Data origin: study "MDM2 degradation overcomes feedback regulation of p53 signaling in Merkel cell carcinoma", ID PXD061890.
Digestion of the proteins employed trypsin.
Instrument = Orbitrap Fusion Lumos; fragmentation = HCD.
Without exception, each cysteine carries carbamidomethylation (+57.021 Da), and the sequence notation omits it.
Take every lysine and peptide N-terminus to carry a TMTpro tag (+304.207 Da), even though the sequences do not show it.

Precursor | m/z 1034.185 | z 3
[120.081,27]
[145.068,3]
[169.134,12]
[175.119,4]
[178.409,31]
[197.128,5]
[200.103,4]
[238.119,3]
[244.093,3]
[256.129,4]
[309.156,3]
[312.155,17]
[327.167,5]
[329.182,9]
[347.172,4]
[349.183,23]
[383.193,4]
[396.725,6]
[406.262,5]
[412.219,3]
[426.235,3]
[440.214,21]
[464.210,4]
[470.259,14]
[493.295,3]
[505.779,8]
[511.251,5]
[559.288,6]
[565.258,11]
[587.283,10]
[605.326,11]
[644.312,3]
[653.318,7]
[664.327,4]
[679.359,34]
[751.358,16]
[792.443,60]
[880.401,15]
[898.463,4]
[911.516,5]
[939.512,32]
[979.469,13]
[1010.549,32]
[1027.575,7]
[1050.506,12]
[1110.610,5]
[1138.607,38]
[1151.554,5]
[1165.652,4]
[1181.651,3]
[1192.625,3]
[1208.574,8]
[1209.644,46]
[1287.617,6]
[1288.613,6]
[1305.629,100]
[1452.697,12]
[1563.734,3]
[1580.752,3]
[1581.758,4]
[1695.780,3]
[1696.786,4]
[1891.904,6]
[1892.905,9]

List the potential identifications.
TSGELFAQAPVDQFPGTAVESVTDSSR
Reliability: 0.99

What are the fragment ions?
1305.629: y13, 792.443: b5, 1209.644: b9, 1138.607: b8, 679.359: b4, 939.512: b6, 1010.549: b7, 120.081: immonium F, 349.183: y3, 440.214: internal PVDQ, 312.155: internal PVD, 751.358: y7, 880.401: y8, 979.469: y9, 169.134: internal PV-28, 1452.697: y14, 1050.506: y10, 565.258: y5, 587.283: internal PVDQF, 329.182: internal GTAV, 1892.905: y18 M+1, 1208.574: y12, 653.318: y13^2, 1288.613: y13-17, 1287.617: y13-18, 1891.904: y18, 406.262: b1, 911.516: a6, 1151.554: y11, 1110.610: a8, 197.128: internal PV, 327.167: internal PGTA, 1696.786: y16 M+1, 464.210: y4, 256.129: internal PGT, 347.172: internal FAQ, 664.327: y6, 1581.758: y15 M+1, 200.103: internal AQ, 383.193: internal APVD, 175.119: y1, 1695.780: y16, 244.093: internal DQ, 1563.734: y15-17, 1580.752: y15, 1181.651: a9, 426.235: internal PGTAV, 644.312: y13-18^2, 238.119: internal PGT-18, 493.295: b2, 1192.625: b9-17

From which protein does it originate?
Adaptin ear-binding coat-associated protein 2 (NECAP2, Q9NVZ3), residues 63 to 89.

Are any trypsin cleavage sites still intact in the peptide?
Missed cleavages: none.

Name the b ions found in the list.
b1, b2, b4, b5, b6, b7, b8 and b9.

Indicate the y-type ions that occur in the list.
y1, y3, y4, y5, y6, y7, y8, y9, y10, y11, y12, y13, y14, y15, y16 and y18.